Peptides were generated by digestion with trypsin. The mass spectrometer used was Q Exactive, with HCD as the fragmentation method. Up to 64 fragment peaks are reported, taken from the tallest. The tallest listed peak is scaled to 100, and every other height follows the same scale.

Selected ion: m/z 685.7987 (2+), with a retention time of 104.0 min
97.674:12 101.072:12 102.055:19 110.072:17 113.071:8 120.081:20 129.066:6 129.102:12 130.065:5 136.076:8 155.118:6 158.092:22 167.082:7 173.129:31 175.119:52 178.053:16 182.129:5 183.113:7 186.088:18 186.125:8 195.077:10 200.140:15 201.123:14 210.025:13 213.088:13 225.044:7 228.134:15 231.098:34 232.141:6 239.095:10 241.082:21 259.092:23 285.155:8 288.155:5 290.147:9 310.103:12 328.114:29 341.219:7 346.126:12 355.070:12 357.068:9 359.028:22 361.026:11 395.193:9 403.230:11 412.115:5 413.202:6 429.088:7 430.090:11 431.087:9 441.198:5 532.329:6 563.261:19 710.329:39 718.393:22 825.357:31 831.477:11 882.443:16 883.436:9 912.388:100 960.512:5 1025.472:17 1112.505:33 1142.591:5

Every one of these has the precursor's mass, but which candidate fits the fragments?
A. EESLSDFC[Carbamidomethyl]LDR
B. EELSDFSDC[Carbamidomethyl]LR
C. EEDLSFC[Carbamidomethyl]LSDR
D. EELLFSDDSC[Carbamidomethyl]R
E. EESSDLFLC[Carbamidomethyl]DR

Candidate A.

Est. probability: 0.99
What each peak is: 175.12 (y1), 290.15 (y2), 403.23 (y3), 563.26 (y4), 710.33 (y5), 825.36 (y6), 912.39 (y7), 1025.47 (y8), 1112.51 (y9), 259.09 (b2), 346.13 (b3), 158.09 (y1-NH3), 241.08 (b2-H2O), 328.11 (b3-H2O), 441.20 (b4-H2O), 102.06 (a1), 231.10 (a2), 173.13 (internal SL-CO), 183.11 (internal SL-H2O), 201.12 (internal SL), 288.16 (internal SLS), 120.08 (imm F)